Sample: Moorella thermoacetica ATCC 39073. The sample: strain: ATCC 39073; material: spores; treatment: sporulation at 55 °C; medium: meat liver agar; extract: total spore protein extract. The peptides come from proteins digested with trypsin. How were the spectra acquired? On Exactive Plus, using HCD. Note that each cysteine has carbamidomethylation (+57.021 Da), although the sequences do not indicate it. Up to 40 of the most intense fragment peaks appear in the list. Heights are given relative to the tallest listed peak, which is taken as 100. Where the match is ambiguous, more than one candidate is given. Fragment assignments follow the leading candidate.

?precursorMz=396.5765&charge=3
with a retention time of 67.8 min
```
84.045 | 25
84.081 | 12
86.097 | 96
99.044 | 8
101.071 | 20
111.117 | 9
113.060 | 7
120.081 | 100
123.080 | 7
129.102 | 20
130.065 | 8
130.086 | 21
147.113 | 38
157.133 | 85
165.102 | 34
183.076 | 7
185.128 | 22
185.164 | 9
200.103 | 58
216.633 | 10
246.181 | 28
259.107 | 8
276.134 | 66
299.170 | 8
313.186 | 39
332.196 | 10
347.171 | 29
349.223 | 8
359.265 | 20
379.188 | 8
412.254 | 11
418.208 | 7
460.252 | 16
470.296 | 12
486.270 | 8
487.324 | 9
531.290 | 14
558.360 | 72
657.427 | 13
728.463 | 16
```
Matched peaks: {"147.113": "y(1)", "246.181": "y(2)", "359.265": "y(3)", "487.324": "y(4)", "558.360": "y(5)", "657.427": "y(6)", "728.463": "y(7)", "185.128": "b(2)", "332.196": "b(3)", "460.252": "b(4)", "531.290": "b(5)", "129.102": "y(1)-H2O", "130.086": "y(1)-NH3", "470.296": "y(4)-NH3", "157.133": "a(2)", "200.103": "internal QA", "276.134": "internal FQ", "299.170": "internal QAV", "313.186": "internal AQL", "347.171": "internal FQA", "412.254": "internal VAQL", "84.045": "imm Q-NH3", "84.081": "imm K-NH3", "86.097": "imm L/I", "101.071": "imm Q", "120.081": "imm F"}
Best candidate: AIFQAVAQLVK (high, 99%)
Modified residues: none; Elemental formula: C56H94N14O14; Calculated mass: 1186.7074 Da; Explained intensity: 86%; Cleavages seen: 9 of 10; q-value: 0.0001; Observed mass: 1186.708 Da